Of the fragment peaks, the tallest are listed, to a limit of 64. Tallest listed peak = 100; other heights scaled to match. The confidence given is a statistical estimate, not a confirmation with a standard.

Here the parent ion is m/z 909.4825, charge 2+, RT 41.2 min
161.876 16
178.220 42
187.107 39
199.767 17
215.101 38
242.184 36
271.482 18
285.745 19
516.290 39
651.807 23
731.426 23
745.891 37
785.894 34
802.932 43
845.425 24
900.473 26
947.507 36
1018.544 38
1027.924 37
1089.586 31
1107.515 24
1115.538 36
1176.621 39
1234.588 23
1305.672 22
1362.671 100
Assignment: DVLKGESAASEIRVDTK
Reliability: very high
Calculated monoisotopic mass: 1816.9531 Da
Mass error: -1.4 ppm
Matched intensity: 58%
Backbone bonds with an ion: 10 of 16
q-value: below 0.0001
From protein: Retinol dehydrogenase 12 (RDH12, Q96NR8)
Taxon: Homo sapiens
Order not fixed by the main ion series: D1-V2, S10-E11, I12-D15, T16-K17
Matched peaks: [(187.107, "a2"), (215.101, "b2"), (242.184, "int(LK)"), (731.426, "y6"), (745.891, "y14(2+)"), (785.894, "b15(2+)"), (900.473, "precursor-18(2+)"), (947.507, "y8"), (1018.544, "y9"), (1089.586, "y10"), (1176.621, "y11"), (1305.672, "y12"), (1362.671, "y13")]

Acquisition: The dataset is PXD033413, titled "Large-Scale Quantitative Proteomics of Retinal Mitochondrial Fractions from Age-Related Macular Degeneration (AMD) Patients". Sample: Homo sapiens. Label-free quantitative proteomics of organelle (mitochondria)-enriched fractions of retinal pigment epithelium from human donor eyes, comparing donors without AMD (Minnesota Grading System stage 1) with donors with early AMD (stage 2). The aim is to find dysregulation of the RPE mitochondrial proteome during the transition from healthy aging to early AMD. Protein cleavage by trypsin. The instrument used was Orbitrap Fusion Lumos.